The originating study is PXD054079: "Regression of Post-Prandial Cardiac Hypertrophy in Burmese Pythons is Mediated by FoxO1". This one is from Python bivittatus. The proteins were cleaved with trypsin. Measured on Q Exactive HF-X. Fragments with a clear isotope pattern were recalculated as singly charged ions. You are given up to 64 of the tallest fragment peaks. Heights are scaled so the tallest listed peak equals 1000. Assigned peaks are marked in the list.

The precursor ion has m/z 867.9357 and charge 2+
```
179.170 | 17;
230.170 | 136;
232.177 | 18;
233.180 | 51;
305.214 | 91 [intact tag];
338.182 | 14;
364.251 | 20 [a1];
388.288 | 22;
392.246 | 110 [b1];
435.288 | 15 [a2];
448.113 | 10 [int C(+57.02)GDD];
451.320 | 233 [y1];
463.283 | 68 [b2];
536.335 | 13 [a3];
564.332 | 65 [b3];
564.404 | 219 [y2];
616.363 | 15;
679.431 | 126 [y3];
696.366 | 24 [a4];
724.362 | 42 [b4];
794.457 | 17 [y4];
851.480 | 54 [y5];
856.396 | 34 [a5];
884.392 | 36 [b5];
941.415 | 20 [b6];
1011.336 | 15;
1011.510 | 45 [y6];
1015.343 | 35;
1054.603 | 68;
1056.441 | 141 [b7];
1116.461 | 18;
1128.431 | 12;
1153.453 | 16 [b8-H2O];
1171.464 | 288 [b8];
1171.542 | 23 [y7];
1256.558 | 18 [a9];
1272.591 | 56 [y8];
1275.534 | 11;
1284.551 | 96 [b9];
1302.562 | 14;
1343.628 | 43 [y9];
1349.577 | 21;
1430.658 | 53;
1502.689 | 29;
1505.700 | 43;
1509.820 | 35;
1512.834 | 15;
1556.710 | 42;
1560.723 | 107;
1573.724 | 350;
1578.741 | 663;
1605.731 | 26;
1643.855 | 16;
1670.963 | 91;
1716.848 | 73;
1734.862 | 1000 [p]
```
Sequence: (+304.21)-SATC(+57.02)C(+57.02)GDDIK(+304.21)
Reliability: high, 99%
Monoisotopic mass: 1733.8574 Da; Matched intensity: 59%; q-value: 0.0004; Source protein: A-kinase anchor protein 2 isoform X4 (LOC103057419, A0A9F2PND9); Taxon: Python bivittatus; Measured neutral mass: 1733.857 Da